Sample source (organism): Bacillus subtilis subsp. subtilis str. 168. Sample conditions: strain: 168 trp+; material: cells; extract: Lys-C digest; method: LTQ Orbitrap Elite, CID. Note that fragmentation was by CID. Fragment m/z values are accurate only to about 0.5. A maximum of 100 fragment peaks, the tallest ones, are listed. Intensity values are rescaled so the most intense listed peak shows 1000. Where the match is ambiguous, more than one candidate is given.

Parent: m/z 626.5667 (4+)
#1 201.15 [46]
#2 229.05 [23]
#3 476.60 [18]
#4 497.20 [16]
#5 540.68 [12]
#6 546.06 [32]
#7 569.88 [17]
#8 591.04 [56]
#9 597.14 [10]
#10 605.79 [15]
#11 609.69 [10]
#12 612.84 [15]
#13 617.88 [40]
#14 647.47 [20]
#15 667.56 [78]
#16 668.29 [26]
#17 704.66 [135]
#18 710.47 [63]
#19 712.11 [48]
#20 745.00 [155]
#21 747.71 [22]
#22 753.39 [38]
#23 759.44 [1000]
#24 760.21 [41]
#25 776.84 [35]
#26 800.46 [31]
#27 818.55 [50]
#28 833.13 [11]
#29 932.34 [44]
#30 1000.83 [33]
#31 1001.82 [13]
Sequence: DLFQHPTIEELTQYVERAEGK
Assignment confidence: 0.99
Mods: none
Formula: C111H171N29O37
Calculated monoisotopic mass: 2502.2391 Da
Matched intensity: 69%
Cleavages seen: 6 of 20
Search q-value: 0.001
Precursor neutral mass: 2502.238 Da
Order not fixed by the main ion series: D1-L2, F3-Q4, P6-E9, T12-K21
Peak labels: 591.04 = y10²⁺; 647.47 = y11²⁺; 712.11 = y12²⁺; 932.34 = y16²⁺; 1000.83 = y17²⁺; 667.56 = y17³⁺; 759.44 = y19³⁺; 229.05 = b2; 201.15 = a2; 704.66 = b12-NH3²⁺ or y18-NH3³⁺